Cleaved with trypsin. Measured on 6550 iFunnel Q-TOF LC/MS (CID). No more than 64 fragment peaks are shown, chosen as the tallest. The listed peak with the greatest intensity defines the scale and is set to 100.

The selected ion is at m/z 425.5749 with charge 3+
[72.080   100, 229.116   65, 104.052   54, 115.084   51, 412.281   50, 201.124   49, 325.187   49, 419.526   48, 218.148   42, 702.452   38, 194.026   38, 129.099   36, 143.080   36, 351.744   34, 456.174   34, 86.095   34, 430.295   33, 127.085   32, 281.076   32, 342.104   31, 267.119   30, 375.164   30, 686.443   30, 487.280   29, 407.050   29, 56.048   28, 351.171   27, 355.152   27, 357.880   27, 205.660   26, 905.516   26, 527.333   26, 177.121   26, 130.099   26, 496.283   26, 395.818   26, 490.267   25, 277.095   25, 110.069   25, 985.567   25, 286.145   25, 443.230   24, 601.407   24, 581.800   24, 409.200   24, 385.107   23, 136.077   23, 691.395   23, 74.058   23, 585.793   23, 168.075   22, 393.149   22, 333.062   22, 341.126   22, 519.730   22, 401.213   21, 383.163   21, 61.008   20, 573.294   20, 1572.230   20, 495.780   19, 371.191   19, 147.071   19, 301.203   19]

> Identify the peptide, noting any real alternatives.
AAVEAMTK[+43.0058]VLAK
Certainty: 0.90

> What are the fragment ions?
y1++ = 74.058 | y2+ = 218.148 | y4+ = 430.295 | y5+ = 601.407 | y5++ = 301.203 | y6+ = 702.452 | b2+ = 143.080 | b4+ = 371.191 | y2-NH3+ = 201.124 | a2+ = 115.084 | imm V = 72.080 | imm L/I = 86.095 | imm M = 104.052

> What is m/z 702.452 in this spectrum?
The peak at m/z 702.452 is the ion y6+, which here means the last 6 residues (TKVLAK), charge 1+.

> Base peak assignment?
m/z 72.080 is labelled imm V, which refers to the immonium ion of valine.

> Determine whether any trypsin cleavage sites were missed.
It has none.